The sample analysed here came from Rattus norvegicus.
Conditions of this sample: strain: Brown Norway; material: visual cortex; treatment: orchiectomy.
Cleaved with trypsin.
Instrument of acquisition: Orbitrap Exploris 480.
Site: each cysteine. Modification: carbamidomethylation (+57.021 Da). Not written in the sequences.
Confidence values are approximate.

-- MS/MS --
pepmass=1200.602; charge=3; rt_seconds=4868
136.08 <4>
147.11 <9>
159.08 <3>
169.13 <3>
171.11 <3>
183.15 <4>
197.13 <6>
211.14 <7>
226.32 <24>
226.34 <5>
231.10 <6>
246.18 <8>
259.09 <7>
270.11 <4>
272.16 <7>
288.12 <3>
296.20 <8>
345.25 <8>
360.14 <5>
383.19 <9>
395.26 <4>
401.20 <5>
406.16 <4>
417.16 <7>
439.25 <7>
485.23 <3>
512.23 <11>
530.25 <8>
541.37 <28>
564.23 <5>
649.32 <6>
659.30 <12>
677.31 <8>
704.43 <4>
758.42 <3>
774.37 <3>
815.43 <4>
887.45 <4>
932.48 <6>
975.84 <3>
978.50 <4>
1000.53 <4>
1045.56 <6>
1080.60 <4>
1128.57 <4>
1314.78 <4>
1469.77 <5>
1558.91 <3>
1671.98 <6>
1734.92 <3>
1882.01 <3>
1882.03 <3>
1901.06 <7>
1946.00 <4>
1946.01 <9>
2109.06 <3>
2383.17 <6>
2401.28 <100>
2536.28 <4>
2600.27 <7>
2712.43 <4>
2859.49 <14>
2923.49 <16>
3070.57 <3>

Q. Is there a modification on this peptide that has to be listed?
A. Yes; oxidation on M20.

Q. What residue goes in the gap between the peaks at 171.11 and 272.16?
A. gap=101.05; residue=threonine (T); residue mass=101.05

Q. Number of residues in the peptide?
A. 31 residues.

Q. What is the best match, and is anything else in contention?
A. LGTEEFPLIDQTFYPNHKEM(ox)LSSTTYPVVVK
Conf.: 0.99
Not ruled out: none

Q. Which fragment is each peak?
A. 147.11 -> y1 | 246.18 -> y2 | 345.25 -> y3 | 541.37 -> y5 | 704.43 -> y6 | 1080.60 -> y10 | 1734.92 -> y15 | 1946.01 -> y17 | 2109.06 -> y18 | 1128.57 -> y19++ | 2600.27 -> y22 | 2923.49 -> y25 | 3070.57 -> y26 | 171.11 -> b2 | 272.16 -> b3 | 401.20 -> b4 | 530.25 -> b5 | 677.31 -> b6 | 774.37 -> b7 | 887.45 -> b8 | 1000.53 -> b9 | 1882.01 -> y17-CH4SO | 2536.28 -> y22-CH4SO | 2859.49 -> y25-CH4SO | 383.19 -> b4-H2O | 512.23 -> b5-H2O | 659.30 -> b6-H2O | 649.32 -> a6 | 270.11 -> internal GTE-H2O | 288.12 -> internal GTE | 296.20 -> internal PVV | 360.14 -> internal TEE | 395.26 -> internal PVVV | 406.16 -> internal EEF | 417.16 -> internal GTEE | 439.25 -> internal PLID | 136.08 -> Y immonium